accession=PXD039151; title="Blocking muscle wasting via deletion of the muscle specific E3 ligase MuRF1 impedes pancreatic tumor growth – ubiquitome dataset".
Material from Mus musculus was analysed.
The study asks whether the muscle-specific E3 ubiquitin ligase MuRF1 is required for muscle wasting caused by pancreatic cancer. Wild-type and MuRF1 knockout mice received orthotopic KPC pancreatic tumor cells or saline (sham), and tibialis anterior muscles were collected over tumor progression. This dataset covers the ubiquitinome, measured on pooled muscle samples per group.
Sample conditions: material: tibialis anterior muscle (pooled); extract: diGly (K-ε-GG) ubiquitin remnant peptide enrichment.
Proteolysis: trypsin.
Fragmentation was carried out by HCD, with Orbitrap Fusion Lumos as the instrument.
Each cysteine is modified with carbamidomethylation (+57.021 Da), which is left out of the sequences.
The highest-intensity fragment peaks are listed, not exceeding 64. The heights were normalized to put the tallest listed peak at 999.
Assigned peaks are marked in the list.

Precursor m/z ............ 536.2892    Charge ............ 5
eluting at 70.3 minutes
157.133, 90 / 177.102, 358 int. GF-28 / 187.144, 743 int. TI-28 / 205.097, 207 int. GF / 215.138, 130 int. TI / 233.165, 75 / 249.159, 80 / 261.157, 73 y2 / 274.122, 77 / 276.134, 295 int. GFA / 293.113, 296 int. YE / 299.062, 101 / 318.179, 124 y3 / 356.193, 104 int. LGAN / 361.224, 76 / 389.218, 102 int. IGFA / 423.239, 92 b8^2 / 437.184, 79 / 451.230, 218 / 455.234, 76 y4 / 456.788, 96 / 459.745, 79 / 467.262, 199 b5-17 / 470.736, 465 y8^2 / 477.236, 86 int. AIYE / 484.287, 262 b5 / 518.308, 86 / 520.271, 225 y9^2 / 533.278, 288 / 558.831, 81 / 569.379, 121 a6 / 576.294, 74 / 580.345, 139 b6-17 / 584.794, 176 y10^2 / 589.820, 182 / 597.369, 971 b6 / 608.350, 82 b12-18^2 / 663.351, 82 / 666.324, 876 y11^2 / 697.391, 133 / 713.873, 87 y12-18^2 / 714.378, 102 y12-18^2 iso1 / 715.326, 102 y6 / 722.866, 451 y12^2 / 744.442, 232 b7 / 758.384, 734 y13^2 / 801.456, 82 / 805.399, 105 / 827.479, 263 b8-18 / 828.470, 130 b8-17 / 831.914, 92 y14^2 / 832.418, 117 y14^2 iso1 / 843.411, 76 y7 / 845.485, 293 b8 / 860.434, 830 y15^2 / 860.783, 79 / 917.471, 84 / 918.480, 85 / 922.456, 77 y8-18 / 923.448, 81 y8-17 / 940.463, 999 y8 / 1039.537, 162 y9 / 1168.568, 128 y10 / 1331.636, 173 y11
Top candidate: KLGANLFTIGFAIYEVPKEMHGNK 0.99
Modified residues: none | Elemental formula: C124H193N31O33S | Calculated monoisotopic mass: 2676.4098 Da | Error: -0.1 ppm | Matched intensity: 83% | Backbone bonds with an ion: 17 of 23 | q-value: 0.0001 | Source protein: Calpain-3 (Capn3, Q64691) | Protein positions: 494-517 | Order taken from the database: K1-N5, E19-M20, N23-K24